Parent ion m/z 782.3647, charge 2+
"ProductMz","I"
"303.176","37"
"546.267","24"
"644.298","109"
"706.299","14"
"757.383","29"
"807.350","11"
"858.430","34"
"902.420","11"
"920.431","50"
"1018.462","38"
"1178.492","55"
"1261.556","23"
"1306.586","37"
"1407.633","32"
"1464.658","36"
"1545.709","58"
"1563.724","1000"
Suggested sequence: VGTKC[Carbamidomethyl]C[Carbamidomethyl]TLPEDQR 99%
Modified residues: carbamidomethylation on C5 and carbamidomethylation on C6; Chemical formula: C62H106N20O23S2; Matched intensity: 96%; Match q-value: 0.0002; Organism: Mus musculus; Neutral mass: 1562.715 Da; Order not shown by the fragments: P9-D11, Q12-R13
Assigned peaks:
303.176  y2
644.298  y5
757.383  y6
858.430  y7
1018.462  y8
1178.492  y9
1306.586  y10
1407.633  y11
1464.658  y12
546.267  b5
706.299  b6
807.350  b7
920.431  b8
1261.556  b11
902.420  b8-H2O
1563.724  parent

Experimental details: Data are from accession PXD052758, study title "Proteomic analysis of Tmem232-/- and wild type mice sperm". Sample species: Mus musculus. Protease: trypsin. MS/MS acquired on timsTOF Pro. Fragment peaks have been charge-reduced to 1+ wherever their charge could be determined.